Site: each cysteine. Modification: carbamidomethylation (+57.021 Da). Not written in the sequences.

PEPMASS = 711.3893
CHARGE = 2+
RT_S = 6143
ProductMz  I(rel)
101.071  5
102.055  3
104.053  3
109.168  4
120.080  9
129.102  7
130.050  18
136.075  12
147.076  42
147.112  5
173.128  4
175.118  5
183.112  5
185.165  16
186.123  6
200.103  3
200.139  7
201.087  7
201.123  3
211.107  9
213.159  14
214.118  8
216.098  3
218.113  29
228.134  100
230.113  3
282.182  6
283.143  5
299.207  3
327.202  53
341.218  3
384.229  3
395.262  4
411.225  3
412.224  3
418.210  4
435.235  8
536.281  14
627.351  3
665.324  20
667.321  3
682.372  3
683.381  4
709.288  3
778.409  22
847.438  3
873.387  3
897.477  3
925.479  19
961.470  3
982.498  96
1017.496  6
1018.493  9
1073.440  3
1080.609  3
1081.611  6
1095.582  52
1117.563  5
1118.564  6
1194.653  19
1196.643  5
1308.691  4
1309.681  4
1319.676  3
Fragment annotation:
102.055  immonium E
120.080  immonium F
136.075  immonium Y
175.118  y1
185.165  VL-CO internal
186.123  NV-CO internal
200.139  a2
211.107  b2-NH3
213.159  VL internal
214.118  NV internal
228.134  b2
299.207  a3
327.202  b3
418.210  y3-NH3
435.235  y3
536.281  y4
627.351  b6-NH3
665.324  y5
778.409  y6
925.479  y7
982.498  y8
1095.582  y9
1194.653  y10
1308.691  y11
Hits:
1. INVLGFIETPYR | 0.99
PTMs: none; Elemental formula: C67H104N16O18; Error: -5.2 ppm; Explained intensity: 68%; Backbone bonds with an ion: 10 of 11; Source protein: DNA-directed RNA polymerase subunit beta (rpoB, A0A4Q5HJ40); Residues: 542-553; Species: Bacteroides intestinalis

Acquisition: Digestion: trypsin. The mass spectrometer used was Orbitrap Exploris 480, with HCD as the fragmentation method.